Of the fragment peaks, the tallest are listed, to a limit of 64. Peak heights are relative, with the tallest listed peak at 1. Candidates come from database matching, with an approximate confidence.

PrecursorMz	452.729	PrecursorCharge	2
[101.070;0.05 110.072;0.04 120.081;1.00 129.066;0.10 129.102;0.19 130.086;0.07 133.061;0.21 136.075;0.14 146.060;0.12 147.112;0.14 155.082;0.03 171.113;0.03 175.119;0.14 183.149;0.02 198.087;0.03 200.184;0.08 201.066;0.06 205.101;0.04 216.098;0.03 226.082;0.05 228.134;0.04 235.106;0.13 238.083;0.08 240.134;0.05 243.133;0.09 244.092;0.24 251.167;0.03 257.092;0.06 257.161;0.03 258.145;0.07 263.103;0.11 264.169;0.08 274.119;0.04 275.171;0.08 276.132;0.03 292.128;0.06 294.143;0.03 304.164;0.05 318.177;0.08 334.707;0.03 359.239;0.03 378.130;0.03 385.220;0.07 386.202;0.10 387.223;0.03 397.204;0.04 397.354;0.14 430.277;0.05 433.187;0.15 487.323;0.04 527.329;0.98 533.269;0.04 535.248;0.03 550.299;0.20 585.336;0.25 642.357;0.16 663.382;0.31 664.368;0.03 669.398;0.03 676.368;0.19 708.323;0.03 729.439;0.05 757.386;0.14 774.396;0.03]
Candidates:
- FDDPAAIR	0.99
Chemical formula: C40H61N11O13 | Calculated monoisotopic mass: 903.4450 Da | Intensity explained: 41% | Bond coverage: 6 of 7 | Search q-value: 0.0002
What each peak is: 120.081 imm F | 175.119 y1 | 235.106 a2 | 240.134 internal-PAA | 263.103 b2 | 264.169 y5^2 | 359.239 y3 | 378.130 b3 | 430.277 y4 | 527.329 y5 | 642.357 y6 | 757.386 y7

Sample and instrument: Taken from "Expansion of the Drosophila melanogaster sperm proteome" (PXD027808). organism=Drosophila melanogaster. Sample details: strain: w1118; material: sperm from seminal vesicles; time: 7 days old; medium: cornmeal medium. Proteolytic enzyme: trypsin. Tandem mass spectra were obtained on Q Exactive.